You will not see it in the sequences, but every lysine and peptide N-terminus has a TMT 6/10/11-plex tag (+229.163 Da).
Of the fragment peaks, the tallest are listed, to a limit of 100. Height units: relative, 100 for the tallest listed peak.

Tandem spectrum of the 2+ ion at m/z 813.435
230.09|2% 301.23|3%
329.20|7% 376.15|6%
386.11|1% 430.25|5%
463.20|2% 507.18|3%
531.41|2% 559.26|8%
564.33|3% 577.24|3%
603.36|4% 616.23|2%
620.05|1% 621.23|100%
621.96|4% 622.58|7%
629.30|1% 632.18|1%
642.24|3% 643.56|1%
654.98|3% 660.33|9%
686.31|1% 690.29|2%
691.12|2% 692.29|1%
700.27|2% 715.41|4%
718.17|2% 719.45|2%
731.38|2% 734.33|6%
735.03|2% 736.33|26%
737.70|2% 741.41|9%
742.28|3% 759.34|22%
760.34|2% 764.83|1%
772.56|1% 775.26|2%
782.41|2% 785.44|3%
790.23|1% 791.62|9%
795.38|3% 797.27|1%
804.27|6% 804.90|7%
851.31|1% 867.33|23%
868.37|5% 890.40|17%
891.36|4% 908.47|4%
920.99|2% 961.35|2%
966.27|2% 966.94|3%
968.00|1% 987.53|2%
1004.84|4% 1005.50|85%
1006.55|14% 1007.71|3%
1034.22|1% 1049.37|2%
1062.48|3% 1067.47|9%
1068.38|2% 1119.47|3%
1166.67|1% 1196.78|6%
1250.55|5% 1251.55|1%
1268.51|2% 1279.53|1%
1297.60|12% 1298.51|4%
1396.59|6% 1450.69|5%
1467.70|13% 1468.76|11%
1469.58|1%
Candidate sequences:
1. VTETVMN[+0.9840]GGMK 0.99
Molecular formula: C63[13C]8H122N14[15N]2O22S2
Monoisotopic mass: 1624.8570 Da
Share of listed intensity explained: 71%
Bonds covered: 10 of 10
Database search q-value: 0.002
Taxon: Homo sapiens
Stretches of unproven order: none
Peak assignments: y1 at 376.15, y2 at 507.18, y3 at 564.33, y4 at 621.23, y5 at 736.33, y6 at 867.33, y8 at 1067.47, y10 at 1297.60, b1 at 329.20, b2 at 430.25, b3 at 559.26, b4 at 660.33, b5 at 759.34, b6 at 890.40, b7 at 1005.50, b8 at 1062.48, b9 at 1119.47, b10 at 1250.55, y4-H2O at 603.36, b4-H2O at 642.24, b5-H2O at 741.41, a1 at 301.23, b5-H2O 13C at 742.28, b5 13C at 760.34, y6 13C at 868.37, b6 13C at 891.36, b7 13C at 1006.55, y8 13C at 1068.38, b10 13C at 1251.55, y10 13C at 1298.51

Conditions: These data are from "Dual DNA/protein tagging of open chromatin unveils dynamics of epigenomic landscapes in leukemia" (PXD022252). The sample originates from Homo sapiens. Digestion of the proteins employed trypsin. Run on LTQ Orbitrap, fragmented with CID. Low-resolution MS/MS; allow 0.5 m/z on fragment masses.